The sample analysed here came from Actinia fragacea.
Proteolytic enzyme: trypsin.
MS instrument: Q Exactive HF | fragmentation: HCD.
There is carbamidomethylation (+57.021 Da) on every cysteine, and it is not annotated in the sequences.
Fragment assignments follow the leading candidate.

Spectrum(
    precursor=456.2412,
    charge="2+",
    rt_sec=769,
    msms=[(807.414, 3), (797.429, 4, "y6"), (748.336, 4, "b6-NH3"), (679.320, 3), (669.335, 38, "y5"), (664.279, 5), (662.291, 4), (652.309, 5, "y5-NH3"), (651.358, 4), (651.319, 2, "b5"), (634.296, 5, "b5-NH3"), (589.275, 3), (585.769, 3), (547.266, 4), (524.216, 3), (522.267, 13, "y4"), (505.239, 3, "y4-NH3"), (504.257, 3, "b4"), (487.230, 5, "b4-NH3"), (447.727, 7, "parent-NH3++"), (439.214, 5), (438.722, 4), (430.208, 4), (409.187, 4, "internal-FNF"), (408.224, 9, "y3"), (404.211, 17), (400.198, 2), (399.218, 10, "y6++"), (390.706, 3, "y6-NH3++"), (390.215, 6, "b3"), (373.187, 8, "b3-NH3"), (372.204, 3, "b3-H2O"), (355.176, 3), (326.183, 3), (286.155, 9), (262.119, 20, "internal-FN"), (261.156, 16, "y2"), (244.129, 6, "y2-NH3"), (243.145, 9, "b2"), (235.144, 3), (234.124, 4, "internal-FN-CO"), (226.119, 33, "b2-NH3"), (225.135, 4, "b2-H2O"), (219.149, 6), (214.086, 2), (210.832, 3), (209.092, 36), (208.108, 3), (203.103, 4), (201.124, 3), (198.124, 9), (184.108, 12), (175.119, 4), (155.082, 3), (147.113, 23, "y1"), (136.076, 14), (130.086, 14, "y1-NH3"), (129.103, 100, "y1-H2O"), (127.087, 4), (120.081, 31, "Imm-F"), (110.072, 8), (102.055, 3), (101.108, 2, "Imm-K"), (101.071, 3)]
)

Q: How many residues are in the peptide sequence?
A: Its length is 7 residues.

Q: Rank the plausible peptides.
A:
1. NKFNFNK (secure)

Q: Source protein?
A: Metalloendopeptidase (LOC116306207, A0A6P8J3F8, Actinia tenebrosa), residues 177 to 183.